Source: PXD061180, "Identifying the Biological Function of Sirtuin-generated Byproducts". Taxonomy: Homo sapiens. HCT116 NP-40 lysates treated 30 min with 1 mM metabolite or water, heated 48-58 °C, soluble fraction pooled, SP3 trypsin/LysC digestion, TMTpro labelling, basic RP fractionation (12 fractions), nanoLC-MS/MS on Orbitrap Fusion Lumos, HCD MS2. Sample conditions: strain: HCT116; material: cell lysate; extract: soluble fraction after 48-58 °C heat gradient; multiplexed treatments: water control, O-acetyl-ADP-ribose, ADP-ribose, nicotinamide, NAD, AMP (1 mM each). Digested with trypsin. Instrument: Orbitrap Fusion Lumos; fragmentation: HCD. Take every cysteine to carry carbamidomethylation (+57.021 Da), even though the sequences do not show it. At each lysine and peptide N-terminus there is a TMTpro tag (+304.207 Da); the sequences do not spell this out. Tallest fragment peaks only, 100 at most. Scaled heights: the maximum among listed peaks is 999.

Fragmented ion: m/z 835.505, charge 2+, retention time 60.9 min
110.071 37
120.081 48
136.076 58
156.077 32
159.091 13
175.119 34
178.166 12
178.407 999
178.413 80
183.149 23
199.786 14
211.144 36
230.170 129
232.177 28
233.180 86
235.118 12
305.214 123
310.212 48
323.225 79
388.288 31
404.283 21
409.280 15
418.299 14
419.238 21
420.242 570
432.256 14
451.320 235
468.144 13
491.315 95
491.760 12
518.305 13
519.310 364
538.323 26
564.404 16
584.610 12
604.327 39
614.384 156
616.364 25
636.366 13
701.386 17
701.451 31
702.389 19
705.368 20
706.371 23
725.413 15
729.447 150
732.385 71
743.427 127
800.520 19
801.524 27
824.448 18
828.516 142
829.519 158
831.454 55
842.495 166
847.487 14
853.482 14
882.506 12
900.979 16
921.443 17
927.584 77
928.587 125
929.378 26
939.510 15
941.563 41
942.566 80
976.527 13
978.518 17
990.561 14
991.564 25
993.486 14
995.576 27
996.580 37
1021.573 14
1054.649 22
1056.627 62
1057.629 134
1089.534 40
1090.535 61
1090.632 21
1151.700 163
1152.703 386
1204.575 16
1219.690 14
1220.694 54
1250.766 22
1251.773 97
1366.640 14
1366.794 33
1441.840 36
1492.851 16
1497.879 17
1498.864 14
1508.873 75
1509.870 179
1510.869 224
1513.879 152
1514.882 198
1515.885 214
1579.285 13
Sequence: DVPLVVEYK
Probability correct: 99%
Calculated monoisotopic mass: 1668.9948 Da
Intensity explained: 37%
Bond coverage: 8 of 8
Source protein: Proliferating cell nuclear antigen (PCNA, P12004)
Position in protein: 232-240
Taxon: Homo sapiens
Specificity: one end was not made by the enzyme
Ions assigned: 420.24 -> b1+ | 519.31 -> b2+ | 451.32 -> y1+ | 842.50 -> y4+ | 1151.70 -> y7+ | 614.38 -> y2+ | 729.45 -> b4+ | 828.52 -> b5+ | 743.43 -> y3+ | 305.21 -> whole tag | 491.32 -> a2+ | 927.58 -> b6+ | 1056.63 -> b7+ | 136.08 -> Imm-Y | 310.21 -> int VPL | 941.56 -> y5+ | 701.45 -> a4+ | 538.32 -> int PLVVE | 616.36 -> b3+ | 1054.65 -> y6+ | 1250.77 -> y8+ | 800.52 -> a5+ | 701.39 -> int PLVVEY | 725.41 -> y3-H2O+ | 409.28 -> int VPLV | 1219.69 -> b8+